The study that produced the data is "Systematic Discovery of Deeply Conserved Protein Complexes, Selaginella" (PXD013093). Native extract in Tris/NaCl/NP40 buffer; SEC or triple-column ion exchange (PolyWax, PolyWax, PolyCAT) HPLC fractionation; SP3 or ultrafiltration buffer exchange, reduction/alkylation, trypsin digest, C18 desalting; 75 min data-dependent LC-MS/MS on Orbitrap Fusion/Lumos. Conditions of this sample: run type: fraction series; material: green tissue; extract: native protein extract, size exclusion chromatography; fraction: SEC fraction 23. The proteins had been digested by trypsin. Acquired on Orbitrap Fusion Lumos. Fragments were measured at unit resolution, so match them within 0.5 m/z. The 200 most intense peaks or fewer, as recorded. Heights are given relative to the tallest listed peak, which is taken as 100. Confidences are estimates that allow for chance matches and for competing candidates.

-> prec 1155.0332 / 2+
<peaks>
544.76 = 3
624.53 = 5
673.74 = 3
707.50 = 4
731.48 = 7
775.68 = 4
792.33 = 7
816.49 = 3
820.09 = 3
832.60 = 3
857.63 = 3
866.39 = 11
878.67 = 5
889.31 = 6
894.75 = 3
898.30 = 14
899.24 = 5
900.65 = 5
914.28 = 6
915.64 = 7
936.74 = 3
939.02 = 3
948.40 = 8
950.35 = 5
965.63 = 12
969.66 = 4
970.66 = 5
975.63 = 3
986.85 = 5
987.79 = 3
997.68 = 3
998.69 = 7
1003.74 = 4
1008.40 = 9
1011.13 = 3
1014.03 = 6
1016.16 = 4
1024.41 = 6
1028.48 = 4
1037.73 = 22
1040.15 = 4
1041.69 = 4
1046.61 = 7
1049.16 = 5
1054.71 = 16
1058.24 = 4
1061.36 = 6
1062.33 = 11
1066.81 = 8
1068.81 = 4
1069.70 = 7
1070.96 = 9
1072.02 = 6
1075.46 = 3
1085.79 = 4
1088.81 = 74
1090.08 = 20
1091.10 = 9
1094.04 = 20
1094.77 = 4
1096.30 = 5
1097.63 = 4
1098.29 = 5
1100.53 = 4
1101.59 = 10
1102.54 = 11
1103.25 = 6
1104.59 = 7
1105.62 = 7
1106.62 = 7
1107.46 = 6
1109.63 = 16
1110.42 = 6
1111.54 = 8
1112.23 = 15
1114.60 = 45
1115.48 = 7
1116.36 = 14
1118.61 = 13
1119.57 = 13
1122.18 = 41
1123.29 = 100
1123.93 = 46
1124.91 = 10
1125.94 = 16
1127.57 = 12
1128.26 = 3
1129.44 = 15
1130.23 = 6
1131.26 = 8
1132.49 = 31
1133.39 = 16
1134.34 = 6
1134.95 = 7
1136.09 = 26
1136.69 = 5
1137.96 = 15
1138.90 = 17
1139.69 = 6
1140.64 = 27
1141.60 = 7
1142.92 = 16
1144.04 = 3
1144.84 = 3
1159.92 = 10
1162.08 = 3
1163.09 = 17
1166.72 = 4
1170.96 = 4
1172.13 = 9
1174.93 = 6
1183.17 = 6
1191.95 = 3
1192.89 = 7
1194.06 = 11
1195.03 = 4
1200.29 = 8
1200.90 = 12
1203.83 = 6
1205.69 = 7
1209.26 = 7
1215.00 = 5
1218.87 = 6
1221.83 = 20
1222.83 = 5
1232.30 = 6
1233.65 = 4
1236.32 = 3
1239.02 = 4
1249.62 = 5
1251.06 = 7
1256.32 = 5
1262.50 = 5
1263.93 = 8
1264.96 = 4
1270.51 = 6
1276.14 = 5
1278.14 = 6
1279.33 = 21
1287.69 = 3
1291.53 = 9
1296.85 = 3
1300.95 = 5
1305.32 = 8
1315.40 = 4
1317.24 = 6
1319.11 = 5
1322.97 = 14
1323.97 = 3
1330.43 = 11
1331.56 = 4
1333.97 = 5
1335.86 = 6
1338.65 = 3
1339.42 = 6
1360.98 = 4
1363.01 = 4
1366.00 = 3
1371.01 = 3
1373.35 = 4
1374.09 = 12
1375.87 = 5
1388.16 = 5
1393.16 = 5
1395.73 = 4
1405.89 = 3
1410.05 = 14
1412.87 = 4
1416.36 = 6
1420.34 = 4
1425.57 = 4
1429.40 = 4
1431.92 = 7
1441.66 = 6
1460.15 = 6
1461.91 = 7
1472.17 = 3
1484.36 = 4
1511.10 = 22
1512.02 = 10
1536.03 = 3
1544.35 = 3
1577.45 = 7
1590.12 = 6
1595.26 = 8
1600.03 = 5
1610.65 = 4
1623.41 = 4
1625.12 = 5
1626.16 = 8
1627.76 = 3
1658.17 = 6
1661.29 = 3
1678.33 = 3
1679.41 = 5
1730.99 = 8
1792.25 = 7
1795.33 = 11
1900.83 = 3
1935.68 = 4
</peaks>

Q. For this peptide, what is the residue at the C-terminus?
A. Arginine, i.e. R.

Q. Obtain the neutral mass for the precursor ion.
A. That works out to 2308.052 Da: (m/z − 1.00728) × 2.

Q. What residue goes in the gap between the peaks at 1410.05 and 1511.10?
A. For a gap of 101.05, the match is threonine (T), with residue mass 101.05.

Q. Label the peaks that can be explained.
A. 731.48 = y6, 878.67 = y7, 1088.81 = y9, 1159.92 = y10, 1322.97 = y11, 1410.05 = y12, 1511.10 = y13, 898.30 = y15^2+, 1054.71 = y18^2+, 900.65 = b8, 1221.83 = b11, 1431.92 = b13, 969.66 = b9-18, 970.66 = b9-17, 1203.83 = b11-18, 624.53 = a6, 1222.83 = b11 13C, 1323.97 = y11 13C, 1512.02 = y13 13C

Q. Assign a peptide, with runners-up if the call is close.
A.
#1 NSDVVHM(+15.99)TSYAPLFVNNNDR (prob. 0.99)

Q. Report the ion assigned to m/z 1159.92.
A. That's y10 at m/z 1159.92, in other words the last 10 residues (APLFVNNNDR), charge 1+.

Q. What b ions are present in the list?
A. b8, b11 and b13.

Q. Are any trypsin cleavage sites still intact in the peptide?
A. No site was missed.